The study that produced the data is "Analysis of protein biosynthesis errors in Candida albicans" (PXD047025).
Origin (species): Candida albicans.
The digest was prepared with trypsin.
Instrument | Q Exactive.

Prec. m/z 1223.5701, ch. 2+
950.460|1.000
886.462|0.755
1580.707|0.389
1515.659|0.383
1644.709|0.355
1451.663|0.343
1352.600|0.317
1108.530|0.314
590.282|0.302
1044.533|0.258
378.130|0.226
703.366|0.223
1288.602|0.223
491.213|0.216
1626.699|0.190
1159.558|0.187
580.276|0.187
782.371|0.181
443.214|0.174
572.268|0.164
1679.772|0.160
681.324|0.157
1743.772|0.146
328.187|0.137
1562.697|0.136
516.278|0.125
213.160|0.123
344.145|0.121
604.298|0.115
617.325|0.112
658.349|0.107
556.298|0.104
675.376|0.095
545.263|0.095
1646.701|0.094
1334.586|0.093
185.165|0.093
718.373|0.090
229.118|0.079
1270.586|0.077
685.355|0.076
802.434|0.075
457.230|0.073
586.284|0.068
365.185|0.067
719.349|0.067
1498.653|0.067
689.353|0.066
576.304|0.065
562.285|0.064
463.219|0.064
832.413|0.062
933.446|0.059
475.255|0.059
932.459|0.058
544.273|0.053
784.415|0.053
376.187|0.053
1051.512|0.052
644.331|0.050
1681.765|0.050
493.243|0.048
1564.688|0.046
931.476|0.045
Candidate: VLFDDLVEYEDGTPATTSQM[Oxidation]AK
Chance of being right: 0.99
Next best: none
Modified residues: oxidation on M20
Formula: C106H164N24O40S
Mass error: -0.0 ppm
Protein match: Cytochrome b-c1 complex catalytic subunit, mitochondrial (CYT1, A0A1D8PHA3)
Residues: 209-230
Precursor neutral mass: 2445.126 Da
Residues whose order the peaks leave open: V1-L2, F3-D4, E10-D11, P14-A15, M20-K22
Explained peaks: {"a2": 185.17, "b2": 213.16, "internal DL": 229.12, "internal DLV": 328.19, "internal DDL": 344.15, "y3": 365.19, "internal LFD": 376.19, "internal FDD": 378.13, "internal DDLV": 443.21, "internal DLVE": 457.23, "b4": 475.26, "internal LFDD": 491.21, "y4": 493.24, "y5-64": 516.28, "a5": 562.29, "b5-18": 572.27, "y5": 580.28, "internal PATTSQ": 586.28, "b5": 590.28, "y6-64": 617.33, "y6": 681.32, "b6-18": 685.36, "b6": 703.37, "y7-64": 718.37, "y7": 782.37, "b7": 802.43, "y9-64": 886.46, "b8": 931.48, "y9-18": 932.46, "y9": 950.46, "y11-64": 1044.53, "y10": 1051.51, "y11": 1108.53, "y12-64": 1159.56, "y13-64": 1288.60, "y13-18": 1334.59, "y13": 1352.60, "y14-64": 1451.66, "y14": 1515.66, "y15-64": 1580.71, "y15-18": 1626.70, "y15": 1644.71, "y16-64": 1679.77, "y16": 1743.77}